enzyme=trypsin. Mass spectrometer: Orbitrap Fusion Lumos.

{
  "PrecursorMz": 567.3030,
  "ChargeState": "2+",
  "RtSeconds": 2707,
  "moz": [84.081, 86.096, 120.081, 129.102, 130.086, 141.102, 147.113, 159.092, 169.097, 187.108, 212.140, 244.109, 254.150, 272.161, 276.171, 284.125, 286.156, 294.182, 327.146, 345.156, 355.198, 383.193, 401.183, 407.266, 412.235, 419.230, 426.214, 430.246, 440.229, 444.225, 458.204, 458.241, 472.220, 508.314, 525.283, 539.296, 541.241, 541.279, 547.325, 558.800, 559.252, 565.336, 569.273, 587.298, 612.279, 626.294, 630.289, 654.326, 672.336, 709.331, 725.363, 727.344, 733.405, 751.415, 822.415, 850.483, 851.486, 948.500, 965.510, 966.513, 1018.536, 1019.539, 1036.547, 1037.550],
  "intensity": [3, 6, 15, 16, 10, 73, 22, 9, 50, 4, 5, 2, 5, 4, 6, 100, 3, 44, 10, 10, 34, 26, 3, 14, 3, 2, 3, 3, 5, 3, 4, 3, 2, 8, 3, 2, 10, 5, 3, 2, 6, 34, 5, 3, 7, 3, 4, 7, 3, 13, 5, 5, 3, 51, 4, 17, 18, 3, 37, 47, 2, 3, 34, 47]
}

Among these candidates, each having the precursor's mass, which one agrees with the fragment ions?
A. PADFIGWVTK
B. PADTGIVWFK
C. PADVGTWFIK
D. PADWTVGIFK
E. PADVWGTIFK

Final answer: E, PADVWGTIFK. Matched fragment ions of the b and y series: 6 for A, 7 for B, 10 for C, 9 for D and 15 for E.

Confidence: 99%
Fragment ions: imm. K-17 84.081, imm. L/I 86.096, imm. F 120.081, y1-18 129.102, y1-17 130.086, a2 141.102, y1 147.113, imm. W 159.092, b2 169.097, internal WG 244.109, internal GTI-18 254.150, internal GTI 272.161, y2-18 276.171, b3 284.125, internal VW 286.156, y2 294.182, internal WGT-18 327.146, internal WGT 345.156, a4 355.198, b4 383.193, internal DVW 401.183, y3 407.266, internal GTIF 419.230, internal VWGT 444.225, internal DVWG 458.204, internal WGTI 458.241, internal ADVW 472.220, y4 508.314, a5 541.279, y5-18 547.325, y5 565.336, b5 569.273, b6 626.294, b7-18 709.331, b7 727.344, y6-18 733.405, y6 751.415, b8-18 822.415, y7 850.483, y7 isotope 851.486, y8 965.510, y9-18 1018.536, y9-18 isotope 1019.539, y9 1036.547